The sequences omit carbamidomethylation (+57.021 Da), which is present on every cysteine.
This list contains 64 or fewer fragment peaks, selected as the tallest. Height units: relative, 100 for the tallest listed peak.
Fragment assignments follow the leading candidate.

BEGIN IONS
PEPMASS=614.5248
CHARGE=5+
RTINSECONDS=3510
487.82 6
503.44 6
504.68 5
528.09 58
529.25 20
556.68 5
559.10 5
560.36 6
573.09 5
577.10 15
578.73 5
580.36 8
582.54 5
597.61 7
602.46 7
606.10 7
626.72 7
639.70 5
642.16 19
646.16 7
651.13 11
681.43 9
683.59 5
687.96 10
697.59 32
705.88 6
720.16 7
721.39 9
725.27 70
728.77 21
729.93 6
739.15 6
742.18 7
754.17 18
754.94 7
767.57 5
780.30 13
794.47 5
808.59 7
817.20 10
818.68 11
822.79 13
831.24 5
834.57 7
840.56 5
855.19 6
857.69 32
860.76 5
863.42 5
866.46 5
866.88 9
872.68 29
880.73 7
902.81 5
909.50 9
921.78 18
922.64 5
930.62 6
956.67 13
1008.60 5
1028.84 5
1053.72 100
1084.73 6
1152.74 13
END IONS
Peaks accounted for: 857.69 is y7 | 956.67 is y8 | 1053.72 is y9 | 1152.74 is y10 | 577.10 is y10^2+ | 754.17 is y14^2+ | 687.96 is y18^3+ | 909.50 is b16^2+ | 840.56 is y7-NH3
Top candidate: GVQGFQDYIEKHCPSAVVPVELQKLAR
Assignment confidence: high
Formula: C137H218N38O40S; Precursor mass error: -1.2 ppm; Source protein: Constitutive coactivator of PPAR-gamma-like protein 1 isoform X1 (FAM120A, A0A6J0UJ62); Location: 2-28; Protein's organism: Pogona vitticeps

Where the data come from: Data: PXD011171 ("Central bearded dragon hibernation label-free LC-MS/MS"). This sample is of Pogona vitticeps origin. Tissue homogenized in RIPA buffer with protease inhibitors, trypsin digestion, nanoLC C18 60 min gradient, Orbitrap Fusion Lumos positive DDA, HCD with ion-trap MS2, label-free quantification, Mascot search. The protease used was trypsin. What were the spectra measured on? Orbitrap Fusion Lumos. The fragment scans are low resolution (about ±0.5 m/z).